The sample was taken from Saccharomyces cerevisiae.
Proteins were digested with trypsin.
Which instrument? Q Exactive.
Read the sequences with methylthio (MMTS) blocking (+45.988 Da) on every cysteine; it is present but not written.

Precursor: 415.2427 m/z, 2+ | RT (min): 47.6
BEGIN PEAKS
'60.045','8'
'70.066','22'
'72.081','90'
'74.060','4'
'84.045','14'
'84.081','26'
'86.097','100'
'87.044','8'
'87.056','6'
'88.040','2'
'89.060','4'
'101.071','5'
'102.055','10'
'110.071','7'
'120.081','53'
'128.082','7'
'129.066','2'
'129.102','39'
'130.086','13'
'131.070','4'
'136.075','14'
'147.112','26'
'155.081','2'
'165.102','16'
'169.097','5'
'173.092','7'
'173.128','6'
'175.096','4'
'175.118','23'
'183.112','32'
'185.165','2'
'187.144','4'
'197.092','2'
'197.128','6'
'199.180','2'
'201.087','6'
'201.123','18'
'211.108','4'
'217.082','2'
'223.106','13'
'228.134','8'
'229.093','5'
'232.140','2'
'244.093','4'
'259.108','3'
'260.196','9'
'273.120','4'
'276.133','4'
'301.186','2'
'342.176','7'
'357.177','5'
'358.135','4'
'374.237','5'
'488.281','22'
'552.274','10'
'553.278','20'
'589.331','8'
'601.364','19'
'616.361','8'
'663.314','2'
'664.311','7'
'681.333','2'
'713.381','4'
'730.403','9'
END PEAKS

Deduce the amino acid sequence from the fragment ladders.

The precursor at m/z 415.2427 with charge 2+ has a neutral mass of 828.471 Da.

y series from the C-terminal end, starting value H2O + H+ (19.018):
y1 147.112: +128.094 = K
y2 260.196: +113.084 = L/I
y3 374.237: +114.041 = N
y4 488.281: +114.044 = N
y5 601.364: +113.083 = L/I
Last y ion to MH+: 228.11 = a gap that could be D + L/I, or E + V

That gives (228.11 Da)LNNLK; these steps do not settle the rest. Each L may be isoleucine.

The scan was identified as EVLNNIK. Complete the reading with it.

228.11 = EV (calculated 228.111)
Total: 828.471 Da calculated, 828.471 Da from the precursor.

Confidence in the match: 99%
Identified fragments: y1 +K = 147.112; y2 +I = 260.196; y3 +N = 374.237; y4 +N = 488.281; y5 +L = 601.364; y5^2 = 301.186; y1-H2O = 129.102; y1-NH3 = 130.086; b2-H2O = 211.108; b5-H2O = 552.274; a1 = 102.055; a2 = 201.123; int(LN) = 228.134; int(NN) = 229.093; int(LNN) = 342.176; imm. V = 72.081; imm. E-H2O = 84.045; imm. K-NH3 = 84.081; imm. L/I = 86.097; imm. N = 87.056